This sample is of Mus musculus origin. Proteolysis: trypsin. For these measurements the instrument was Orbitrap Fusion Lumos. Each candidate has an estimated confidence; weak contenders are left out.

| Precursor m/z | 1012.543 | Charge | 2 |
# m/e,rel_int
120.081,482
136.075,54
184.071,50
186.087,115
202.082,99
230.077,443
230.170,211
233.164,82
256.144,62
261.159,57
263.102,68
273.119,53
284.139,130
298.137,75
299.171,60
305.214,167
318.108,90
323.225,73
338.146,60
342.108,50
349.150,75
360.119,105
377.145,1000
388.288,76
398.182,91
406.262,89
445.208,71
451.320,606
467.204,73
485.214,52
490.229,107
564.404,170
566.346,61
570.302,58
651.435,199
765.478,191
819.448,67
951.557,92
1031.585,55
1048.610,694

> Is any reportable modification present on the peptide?
Yes, it has a TMTpro tag on K15.

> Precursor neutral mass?
Result 2023.071 Da; calc: (m/z − 1.00728) × 2.

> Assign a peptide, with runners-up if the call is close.
* NDFIGQSTIPWNSLK[TMTpro] (99%)

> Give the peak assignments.
mz,ion
120.08,Imm-F
186.09,int GQ
202.08,a(2)
230.08,b(2)
233.16,int FI-CO
256.14,int PW-CO
261.16,int FI
263.10,int DF
273.12,int GQS
284.14,int PW
299.17,int IGQ
305.21,tag ion
349.15,a(3)
360.12,b(3)-NH3
377.15,b(3)
398.18,int PWN
451.32,y(1)
485.21,int PWNS
490.23,b(4)
564.40,y(2)
651.44,y(3)
765.48,y(4)
951.56,y(5)
1031.59,y(6)-NH3
1048.61,y(6)

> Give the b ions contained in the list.
b2, b3 and b4.